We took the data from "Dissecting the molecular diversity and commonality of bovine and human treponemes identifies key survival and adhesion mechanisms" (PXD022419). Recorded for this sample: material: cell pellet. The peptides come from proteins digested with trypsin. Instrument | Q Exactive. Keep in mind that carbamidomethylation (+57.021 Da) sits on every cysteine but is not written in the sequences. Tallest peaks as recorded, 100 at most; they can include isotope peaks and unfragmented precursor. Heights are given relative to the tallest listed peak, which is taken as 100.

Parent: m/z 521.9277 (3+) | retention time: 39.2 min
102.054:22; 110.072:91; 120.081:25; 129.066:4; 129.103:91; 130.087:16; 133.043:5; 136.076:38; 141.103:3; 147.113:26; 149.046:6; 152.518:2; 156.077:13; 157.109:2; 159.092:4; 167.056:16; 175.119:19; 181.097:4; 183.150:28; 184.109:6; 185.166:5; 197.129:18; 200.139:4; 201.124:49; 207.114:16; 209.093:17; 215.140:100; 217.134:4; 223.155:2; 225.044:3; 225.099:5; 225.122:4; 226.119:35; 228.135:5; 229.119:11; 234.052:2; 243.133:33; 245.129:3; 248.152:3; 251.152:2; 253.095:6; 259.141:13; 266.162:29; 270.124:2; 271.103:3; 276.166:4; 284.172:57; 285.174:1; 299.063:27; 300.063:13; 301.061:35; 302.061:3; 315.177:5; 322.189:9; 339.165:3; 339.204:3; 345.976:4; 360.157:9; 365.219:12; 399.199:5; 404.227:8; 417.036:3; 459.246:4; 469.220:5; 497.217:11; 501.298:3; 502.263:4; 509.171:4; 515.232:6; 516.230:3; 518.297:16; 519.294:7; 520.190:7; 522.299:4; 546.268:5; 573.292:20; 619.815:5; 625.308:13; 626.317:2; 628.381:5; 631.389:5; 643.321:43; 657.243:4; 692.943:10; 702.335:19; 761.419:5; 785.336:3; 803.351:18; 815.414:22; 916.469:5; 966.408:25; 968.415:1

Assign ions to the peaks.
y1 = 147.113, y2 = 284.172, y3 = 399.199, y4 = 546.268, y5 = 643.321, y6 = 803.351, y7 = 966.408, b2 = 243.133, b6 = 761.419, y1-H2O = 129.103, y1-NH3 = 130.087, y2-H2O = 266.162, y5-H2O = 625.308, y6-H2O = 785.336, b2-H2O = 225.122, a2 = 215.140, internal LN-CO = 200.139, internal PF-CO = 217.134, internal DH-CO = 225.099, internal LN = 228.135, internal PF = 245.129, internal DH = 253.095, internal PFD = 360.157, internal PFDH = 497.217, internal LNKY = 519.294, internal CPFD = 520.190, immonium E = 102.054, immonium H = 110.072, immonium F = 120.081, immonium C(cam) = 133.043, immonium Y = 136.076, y2 M+1 = 285.174, y5-H2O M+1 = 626.317

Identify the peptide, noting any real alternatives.
LELNKYCPFDHK - confident, 99%
Probably co-isolated: DLLENHFR, 2+, precursor 522.27. Ions: y1 = 175.119, b2 = 229.119, y2 = 322.189, y3 = 459.246, y4 = 573.292, y5 = 702.335, y6 = 815.414